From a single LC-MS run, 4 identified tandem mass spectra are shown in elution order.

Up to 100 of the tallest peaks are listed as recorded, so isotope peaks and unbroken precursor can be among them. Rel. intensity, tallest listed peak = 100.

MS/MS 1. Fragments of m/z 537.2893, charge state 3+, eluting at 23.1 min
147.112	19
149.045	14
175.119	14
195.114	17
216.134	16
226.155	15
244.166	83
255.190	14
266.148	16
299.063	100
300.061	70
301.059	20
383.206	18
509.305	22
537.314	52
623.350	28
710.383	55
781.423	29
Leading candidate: KVSKQEEASGGPPAPK
Probability correct: 90%
Formula: C69H116N20O24
Intensity explained: 50%
Cleavages seen: 6 of 15
Organism: Equus caballus
Order not fixed by the main ion series: K1-E7, P12-A14
Peak identities:
- y1, 147.112
- internal PP, 195.114
- internal SK, 216.134
- y2-18, 226.155
- y2, 244.166
- internal PPA, 266.148
- y5, 509.305
- y7, 623.350
- y8, 710.383
- y9, 781.423

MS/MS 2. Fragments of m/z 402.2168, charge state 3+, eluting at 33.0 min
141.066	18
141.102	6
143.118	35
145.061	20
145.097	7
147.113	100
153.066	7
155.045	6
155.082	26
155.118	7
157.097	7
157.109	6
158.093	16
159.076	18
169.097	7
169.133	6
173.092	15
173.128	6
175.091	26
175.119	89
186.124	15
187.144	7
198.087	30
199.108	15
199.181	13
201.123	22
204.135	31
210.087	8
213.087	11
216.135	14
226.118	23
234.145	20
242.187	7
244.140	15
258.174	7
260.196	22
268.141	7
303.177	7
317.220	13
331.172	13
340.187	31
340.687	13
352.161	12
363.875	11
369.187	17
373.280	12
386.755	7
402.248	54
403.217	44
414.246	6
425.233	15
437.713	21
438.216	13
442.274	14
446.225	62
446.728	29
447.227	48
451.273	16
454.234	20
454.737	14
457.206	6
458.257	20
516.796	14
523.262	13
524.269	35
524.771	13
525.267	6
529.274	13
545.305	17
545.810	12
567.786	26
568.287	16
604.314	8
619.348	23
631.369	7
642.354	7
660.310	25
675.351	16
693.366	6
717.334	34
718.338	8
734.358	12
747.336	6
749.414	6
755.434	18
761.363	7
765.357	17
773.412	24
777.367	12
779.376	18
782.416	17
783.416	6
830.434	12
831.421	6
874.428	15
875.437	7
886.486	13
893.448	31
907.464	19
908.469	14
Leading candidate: DGMERKDLLK
Probability correct: 99%
Formula: C50H89N15O17S
Intensity explained: 17%
Cleavages seen: 8 of 9
Order not fixed by the main ion series: R5-K6
Peak identities:
- a2, 145.061
- y1, 147.113
- b2-18, 155.045
- y3^2+, 187.144
- y2-18, 242.187
- y2, 260.196
- y9^3+, 363.875
- y3, 373.280
- y6^2+, 386.755
- y7-18^2+, 442.274
- y7^2+, 451.273
- y8^2+, 516.796
- y9^2+, 545.305
- y9^2+ iso1, 545.810
- b6, 717.334
- b6 iso1, 718.338

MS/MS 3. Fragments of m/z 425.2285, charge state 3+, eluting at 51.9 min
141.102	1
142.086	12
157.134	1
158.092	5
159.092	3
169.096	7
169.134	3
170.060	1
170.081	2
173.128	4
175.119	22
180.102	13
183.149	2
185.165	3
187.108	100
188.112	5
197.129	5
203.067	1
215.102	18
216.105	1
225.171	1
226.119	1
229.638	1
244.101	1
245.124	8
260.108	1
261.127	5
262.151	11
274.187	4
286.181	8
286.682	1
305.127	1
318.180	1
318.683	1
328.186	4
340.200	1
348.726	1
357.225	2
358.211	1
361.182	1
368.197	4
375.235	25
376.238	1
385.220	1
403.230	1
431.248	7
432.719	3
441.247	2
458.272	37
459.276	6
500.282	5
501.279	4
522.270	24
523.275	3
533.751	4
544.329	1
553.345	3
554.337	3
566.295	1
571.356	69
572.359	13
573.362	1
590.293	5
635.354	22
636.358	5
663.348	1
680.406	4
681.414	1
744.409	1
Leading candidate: IMHSLGLM(ox)LSR
Probability correct: 99%
Formula: C54H96N16O15S2
Intensity explained: 51%
Cleavages seen: 6 of 10
Organism: Equus caballus
Order not fixed by the main ion series: I1-S4, L5-G6
Peak identities:
- y1-17, 158.092
- y1, 175.119
- y2-17, 245.124
- y2, 262.151
- y5-64^2+, 286.181
- y5-64^2+ iso1, 286.682
- y5^2+, 318.180
- y3-18, 357.225
- y3-17, 358.211
- y3, 375.235
- y3 iso1, 376.238
- y7^2+, 403.230
- y4-64, 458.272
- y4-64 iso1, 459.276
- y4, 522.270
- y4 iso1, 523.275
- y5-64, 571.356
- y5-64 iso1, 572.359
- y5-64 iso2, 573.362
- y5, 635.354
- y5 iso1, 636.358

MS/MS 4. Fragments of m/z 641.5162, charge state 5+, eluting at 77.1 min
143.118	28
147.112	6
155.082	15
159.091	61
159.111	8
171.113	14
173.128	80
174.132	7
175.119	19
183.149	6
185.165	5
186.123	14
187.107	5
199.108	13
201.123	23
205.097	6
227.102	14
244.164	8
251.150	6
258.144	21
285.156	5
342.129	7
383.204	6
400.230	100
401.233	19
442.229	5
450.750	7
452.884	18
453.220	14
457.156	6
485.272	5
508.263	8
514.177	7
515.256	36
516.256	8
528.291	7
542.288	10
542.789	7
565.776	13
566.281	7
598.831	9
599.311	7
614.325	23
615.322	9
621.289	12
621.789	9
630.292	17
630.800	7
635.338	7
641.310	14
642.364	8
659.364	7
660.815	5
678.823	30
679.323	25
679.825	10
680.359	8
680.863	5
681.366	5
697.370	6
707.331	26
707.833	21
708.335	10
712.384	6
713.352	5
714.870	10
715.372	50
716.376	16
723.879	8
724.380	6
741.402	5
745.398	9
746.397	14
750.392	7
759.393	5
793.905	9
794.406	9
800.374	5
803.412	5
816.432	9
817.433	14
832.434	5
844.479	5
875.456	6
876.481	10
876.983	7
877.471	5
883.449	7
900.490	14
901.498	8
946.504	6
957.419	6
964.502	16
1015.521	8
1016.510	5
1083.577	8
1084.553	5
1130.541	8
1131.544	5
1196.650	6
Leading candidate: SLGLNPNHIHIYSASWGPEDDGKTVDGPAR
Probability correct: 99%
Formula: C140H211N41O46
Intensity explained: 80%
Cleavages seen: 21 of 29
Organism: Equus caballus
Order not fixed by the main ion series: S1-L2, L4-N5, P6-I9, G22-K23, G27-A29
Peak identities:
- internal LG-28, 143.118
- internal GP, 155.082
- imm(W), 159.091
- internal LG, 171.113
- a2, 173.128
- a2 iso1, 174.132
- y1, 175.119
- internal GK, 186.123
- internal PE-28, 199.108
- b2, 201.123
- internal PE, 227.102
- internal HI, 251.150
- b3, 258.144
- internal GLN, 285.156
- internal PED, 342.129
- y4-17, 383.204
- y4, 400.230
- y4 iso1, 401.233
- y9-17^2+, 442.229
- y9^2+, 450.750
- y13^3+, 452.884
- y13^3+ iso1, 453.220
- internal PEDD, 457.156
- b5, 485.272
- y10^2+, 508.263
- internal PEDDG, 514.177
- y5, 515.256
- y5 iso1, 516.256
- b10^2+, 542.288
- b10^2+ iso1, 542.789
- y11^2+, 565.776
- y11^2+ iso1, 566.281
- b11^2+, 598.831
- y6, 614.325
- y12-18^2+, 621.289
- y12-18^2+ iso1, 621.789
- y12^2+, 630.292
- y13^2+, 678.823
- y13^2+ iso1, 679.323
- y13^2+ iso2, 679.825
- b12^2+, 680.359
- b12^2+ iso1, 680.863
- b12^2+ iso2, 681.366
- y7-18, 697.370
- y14^2+, 707.331
- y14^2+ iso1, 707.833
- y14^2+ iso2, 708.335
- internal PNHIHI, 712.384
- b13-18^2+, 714.870
- y7, 715.372
- y7 iso1, 716.376
- b13^2+, 723.879
- b13^2+ iso1, 724.380
- b14-18^2+, 750.392
- b14^2+, 759.393
- b15-18^2+, 793.905
- b15-18^2+ iso1, 794.406
- y15^2+, 800.374
- y9, 900.490
- y9 iso1, 901.498
- b9, 946.504
- y10, 1015.521
- b10, 1083.577
- y11, 1130.541
- y11 iso1, 1131.544
- b11, 1196.650

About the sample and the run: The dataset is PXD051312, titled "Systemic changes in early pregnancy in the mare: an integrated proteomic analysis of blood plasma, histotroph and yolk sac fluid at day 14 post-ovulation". The sample under study is from Equus caballus. The peptides come from proteins digested with trypsin. The experiment used HCD for fragmentation.